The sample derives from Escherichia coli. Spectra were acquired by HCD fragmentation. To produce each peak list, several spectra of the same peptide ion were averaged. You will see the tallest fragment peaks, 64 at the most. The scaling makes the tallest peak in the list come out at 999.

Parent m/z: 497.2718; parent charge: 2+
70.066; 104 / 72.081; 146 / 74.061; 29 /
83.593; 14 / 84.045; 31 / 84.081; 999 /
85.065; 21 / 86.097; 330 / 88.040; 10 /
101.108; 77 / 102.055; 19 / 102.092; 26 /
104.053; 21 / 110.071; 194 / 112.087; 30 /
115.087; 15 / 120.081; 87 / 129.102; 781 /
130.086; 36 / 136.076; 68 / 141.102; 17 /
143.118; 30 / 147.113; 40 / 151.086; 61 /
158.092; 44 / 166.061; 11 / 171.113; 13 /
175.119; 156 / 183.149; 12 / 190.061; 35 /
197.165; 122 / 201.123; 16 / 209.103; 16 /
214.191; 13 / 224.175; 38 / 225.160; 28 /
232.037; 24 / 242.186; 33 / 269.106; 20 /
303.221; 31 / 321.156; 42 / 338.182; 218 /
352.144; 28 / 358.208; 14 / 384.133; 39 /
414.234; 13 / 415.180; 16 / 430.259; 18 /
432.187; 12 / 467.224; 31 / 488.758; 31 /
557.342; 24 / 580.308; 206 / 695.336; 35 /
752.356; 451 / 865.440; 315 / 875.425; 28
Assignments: 175.119 (y1 +R), 338.182 (y2 +Y), 467.224 (y3 +E), 580.308 (y4 +I), 695.336 (y5 +D), 752.356 (y6 +G), 865.440 (y7 +L), 242.186 (b2 +KL), 414.234 (b4 +GD), 158.092 (y1-NH3), 321.156 (y2-NH3), 224.175 (b2-H2O), 225.160 (b2-NH3), 101.108 (a1), 214.191 (a2), 488.758 (precursor-NH3²⁺), 143.118 (internal LG-CO), 171.113 (internal LG), 415.180 (internal GDIE), 84.045 (imm E-H2O), 84.081 (imm K-NH3), 86.097 (imm L/I), 88.040 (imm D), 102.055 (imm E), 112.087 (imm R-NH3), 136.076 (imm Y)
Proposed sequence: KLGDIEYR
P(correct): 99%
Modified residues: none
Formula: C44H72N12O14
Theoretical neutral mass: 992.5291 Da
Cleavages seen: 7 of 7
Source protein: Autonomous glycyl radical cofactor (grcA, P68066)
Location: 48-55
Protein's organism: Escherichia coli
Order not fixed by the main ion series: none